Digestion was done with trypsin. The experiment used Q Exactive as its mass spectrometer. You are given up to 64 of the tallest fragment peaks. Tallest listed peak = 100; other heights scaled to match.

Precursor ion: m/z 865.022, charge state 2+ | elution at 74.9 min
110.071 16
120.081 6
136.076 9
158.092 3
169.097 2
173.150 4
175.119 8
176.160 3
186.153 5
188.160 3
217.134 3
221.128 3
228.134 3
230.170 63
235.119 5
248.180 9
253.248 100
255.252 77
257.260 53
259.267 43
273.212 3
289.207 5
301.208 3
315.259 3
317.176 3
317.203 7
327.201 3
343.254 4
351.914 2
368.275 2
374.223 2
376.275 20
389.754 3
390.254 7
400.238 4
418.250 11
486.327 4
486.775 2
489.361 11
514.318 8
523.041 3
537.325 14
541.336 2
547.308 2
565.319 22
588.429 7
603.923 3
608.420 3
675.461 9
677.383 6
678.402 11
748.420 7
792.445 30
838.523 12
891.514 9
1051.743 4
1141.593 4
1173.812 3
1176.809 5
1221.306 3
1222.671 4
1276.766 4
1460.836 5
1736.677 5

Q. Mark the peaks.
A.
y1: 376.275
y2: 489.361
y3: 588.429
y4: 675.461
y5: 838.523
b1: 317.203
b2: 418.250
b3: 565.319
b4: 678.402
b5: 792.445
b6: 891.514
b2-H2O: 400.238
b3-H2O: 547.308
b9-H2O: 1222.671
a1: 289.207
a2: 390.254
a3: 537.325
internal LNV: 327.201
immonium F: 120.081
immonium Y: 136.076
intact tag: 230.170

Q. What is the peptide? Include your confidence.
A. [+229.1629]-STFLNVYSVLK[+229.1629] - 99%

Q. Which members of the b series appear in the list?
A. b1, b2, b3, b4, b5 and b6.

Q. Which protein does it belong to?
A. Glycerol channel (KIW84_014731, A0A9D5BNV2, Pisum sativum), residues 6 to 16.

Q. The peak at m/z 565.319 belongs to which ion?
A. The ion b3 gives the peak at m/z 565.319; it corresponds to the first 3 residues (STF), charge 1+.

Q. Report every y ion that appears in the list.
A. y1, y2, y3, y4 and y5.